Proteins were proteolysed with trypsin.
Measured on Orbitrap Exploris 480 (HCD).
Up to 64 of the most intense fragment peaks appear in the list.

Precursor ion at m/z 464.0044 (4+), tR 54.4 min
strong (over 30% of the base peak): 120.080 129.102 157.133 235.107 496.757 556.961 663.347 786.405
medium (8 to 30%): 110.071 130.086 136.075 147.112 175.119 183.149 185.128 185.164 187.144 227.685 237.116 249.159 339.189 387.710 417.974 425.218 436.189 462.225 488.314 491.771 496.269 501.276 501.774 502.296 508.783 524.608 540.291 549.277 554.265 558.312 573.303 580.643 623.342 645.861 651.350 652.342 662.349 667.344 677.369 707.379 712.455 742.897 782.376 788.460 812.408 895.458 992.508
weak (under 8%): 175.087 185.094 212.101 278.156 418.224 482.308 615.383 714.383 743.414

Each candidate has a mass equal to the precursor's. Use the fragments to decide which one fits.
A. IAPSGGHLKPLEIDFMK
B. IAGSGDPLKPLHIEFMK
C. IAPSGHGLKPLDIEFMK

Option C. Matched b and y ions per candidate: 14 for A, 8 for B and 17 for C.

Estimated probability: 99%
Peak annotations: 147.112 = y1; 278.156 = y2; 425.218 = y3; 554.265 = y4; 667.344 = y5; 782.376 = y6; 895.458 = y7; 992.508 = y8; 496.757 = y8²⁺; 645.861 = y11²⁺; 714.383 = y12²⁺; 742.897 = y13²⁺; 786.405 = y14²⁺; 524.608 = y14³⁺; 556.961 = y15³⁺; 417.974 = y15⁴⁺; 580.643 = y16³⁺; 185.128 = b2; 129.102 = y1-H2O; 130.086 = y1-NH3; 157.133 = a2; 436.189 = int(PSGHG); 549.277 = int(PSGHGL); 110.071 = immonium H; 120.080 = immonium F; 418.224 = y15⁴⁺ 13C